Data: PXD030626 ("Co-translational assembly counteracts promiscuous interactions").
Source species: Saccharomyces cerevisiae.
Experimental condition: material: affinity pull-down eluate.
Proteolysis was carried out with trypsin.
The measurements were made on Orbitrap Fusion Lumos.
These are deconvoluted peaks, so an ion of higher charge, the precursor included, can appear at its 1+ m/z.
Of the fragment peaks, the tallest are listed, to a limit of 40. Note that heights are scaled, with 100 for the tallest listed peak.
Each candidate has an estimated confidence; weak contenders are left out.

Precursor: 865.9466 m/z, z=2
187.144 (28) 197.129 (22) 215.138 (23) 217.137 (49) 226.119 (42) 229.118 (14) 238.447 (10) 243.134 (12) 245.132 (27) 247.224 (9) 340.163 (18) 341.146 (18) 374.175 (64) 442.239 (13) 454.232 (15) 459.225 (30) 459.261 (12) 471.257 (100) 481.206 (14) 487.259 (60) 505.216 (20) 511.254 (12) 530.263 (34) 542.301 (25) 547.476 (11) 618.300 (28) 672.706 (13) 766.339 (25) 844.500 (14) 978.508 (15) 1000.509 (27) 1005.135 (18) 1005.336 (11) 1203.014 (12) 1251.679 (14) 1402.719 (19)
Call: MIEIMLPVFDAPQNL, 99%
Molecular formula: C79H127N17O22S2 | Monoisotopic mass: 1729.8783 Da | Error: +0.2 ppm | Share of listed intensity explained: 66% | Bonds covered: 6 of 14 | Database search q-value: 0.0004 | Cleavage: one end was not made by the enzyme
Fragment assignments: int PV = 197.129 | int IE-CO = 215.138 | a2 = 217.137 | int PQ = 226.119 | y2-NH3 = 229.118 | int IE = 243.134 | b2 = 245.132 | int PQN = 340.163 | b3 = 374.175 | y4-NH3 = 454.232 | int PVFD = 459.225 | a4 = 459.261 | y4 = 471.257 | b4 = 487.259 | int PVFDA = 530.263 | b5 = 618.300 | y9 = 1000.509